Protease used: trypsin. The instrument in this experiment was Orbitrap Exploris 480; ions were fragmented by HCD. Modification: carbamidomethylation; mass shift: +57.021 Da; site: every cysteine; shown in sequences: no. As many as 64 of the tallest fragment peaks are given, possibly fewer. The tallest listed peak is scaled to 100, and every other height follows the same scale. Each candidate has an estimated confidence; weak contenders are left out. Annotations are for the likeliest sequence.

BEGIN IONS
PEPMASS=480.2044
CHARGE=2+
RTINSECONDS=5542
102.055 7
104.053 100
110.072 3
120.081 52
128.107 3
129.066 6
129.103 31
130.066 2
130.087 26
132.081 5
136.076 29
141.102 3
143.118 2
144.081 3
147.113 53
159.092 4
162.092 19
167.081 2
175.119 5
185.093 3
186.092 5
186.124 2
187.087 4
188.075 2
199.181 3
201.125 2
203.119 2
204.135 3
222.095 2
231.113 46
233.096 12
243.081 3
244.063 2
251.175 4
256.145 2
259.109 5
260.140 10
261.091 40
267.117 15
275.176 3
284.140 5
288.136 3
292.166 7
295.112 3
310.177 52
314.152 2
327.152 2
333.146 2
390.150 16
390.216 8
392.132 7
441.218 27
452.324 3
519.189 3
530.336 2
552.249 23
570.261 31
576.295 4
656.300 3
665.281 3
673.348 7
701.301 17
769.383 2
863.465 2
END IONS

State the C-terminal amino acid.
Lysine, K.

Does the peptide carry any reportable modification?
Yes, it has cyclisation to pyroglutamate on the N-terminus.

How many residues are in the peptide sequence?
Peptide length = 7 residues.

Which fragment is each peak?
147.113 -> y1 | 310.177 -> y2 | 441.218 -> y3 | 570.261 -> y4 | 701.301 -> y5 | 259.109 -> b2 | 390.150 -> b3 | 519.189 -> b4 | 129.103 -> y1-H2O | 130.087 -> y1-NH3 | 292.166 -> y2-H2O | 552.249 -> y4-H2O | 231.113 -> a2 | 233.096 -> int. ME-CO | 243.081 -> int. ME-H2O | 261.091 -> int. ME | 267.117 -> int. MY-CO | 295.112 -> int. MY | 392.132 -> int. MEM | 102.055 -> Imm-E | 104.053 -> Imm-M | 120.081 -> Imm-F | 136.076 -> Imm-Y

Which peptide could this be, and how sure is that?
[Gln->pyro-Glu]-QFMEMYK
ID confidence: 98%

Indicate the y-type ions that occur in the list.
y1, y2, y3, y4 and y5.

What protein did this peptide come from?
Sex-specific storage-protein 1 (SP1, P09179), residues 84 to 90 (not unique: other genes encoding it, 1).

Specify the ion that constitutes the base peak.
The identity of the m/z 104.053 peak is Imm-M: the immonium ion of methionine.